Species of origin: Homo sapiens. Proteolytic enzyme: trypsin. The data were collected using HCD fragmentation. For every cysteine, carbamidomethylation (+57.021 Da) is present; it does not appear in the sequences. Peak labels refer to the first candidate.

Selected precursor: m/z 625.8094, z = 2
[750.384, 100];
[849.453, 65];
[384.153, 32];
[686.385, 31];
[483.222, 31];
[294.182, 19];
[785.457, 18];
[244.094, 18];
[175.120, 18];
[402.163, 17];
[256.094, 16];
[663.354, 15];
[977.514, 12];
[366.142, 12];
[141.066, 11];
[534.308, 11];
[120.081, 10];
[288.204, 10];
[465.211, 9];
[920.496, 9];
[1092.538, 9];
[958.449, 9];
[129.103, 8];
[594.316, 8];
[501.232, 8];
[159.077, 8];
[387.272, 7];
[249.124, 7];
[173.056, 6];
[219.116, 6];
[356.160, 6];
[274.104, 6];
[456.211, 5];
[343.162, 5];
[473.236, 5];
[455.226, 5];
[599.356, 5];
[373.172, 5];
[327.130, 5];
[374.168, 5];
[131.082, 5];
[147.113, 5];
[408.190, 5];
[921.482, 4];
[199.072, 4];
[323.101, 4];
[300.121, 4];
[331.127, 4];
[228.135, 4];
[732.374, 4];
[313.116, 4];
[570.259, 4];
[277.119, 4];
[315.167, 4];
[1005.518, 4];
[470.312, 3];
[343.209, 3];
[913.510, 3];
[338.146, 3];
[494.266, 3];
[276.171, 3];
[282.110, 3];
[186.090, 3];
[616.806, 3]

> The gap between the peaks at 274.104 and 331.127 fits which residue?
For a gap of 57.023, the match is glycine (G), with residue mass 57.021.

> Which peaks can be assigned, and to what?
175.12 y1, 288.20 y2, 387.27 y3, 534.31 y4, 663.35 y5, 750.38 y6, 849.45 y7, 920.50 y8, 977.51 y9, 1092.54 y10, 159.08 b2, 274.10 b3, 331.13 b4, 402.16 b5, 501.23 b6, 470.31 y4-CH4SO, 599.36 y5-CH4SO, 686.39 y6-CH4SO, 732.37 y6-H2O, 785.46 y7-CH4SO, 913.51 y9-CH4SO, 141.07 b2-H2O, 256.09 b3-H2O, 313.12 b4-H2O, 384.15 b5-H2O, 483.22 b6-H2O, 570.26 b7-H2O, 131.08 a2, 374.17 a5, 473.24 a6, 616.81 p-H2O^2, 173.06 int. DG, 228.14 int. GAV, 244.09 int. DGA, 315.17 int. GAVS, 343.16 int. DGAV

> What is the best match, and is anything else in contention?
GTDGAVSEM[Oxidation]VLR
P(correct): 99%

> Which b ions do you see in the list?
b2, b3, b4, b5 and b6.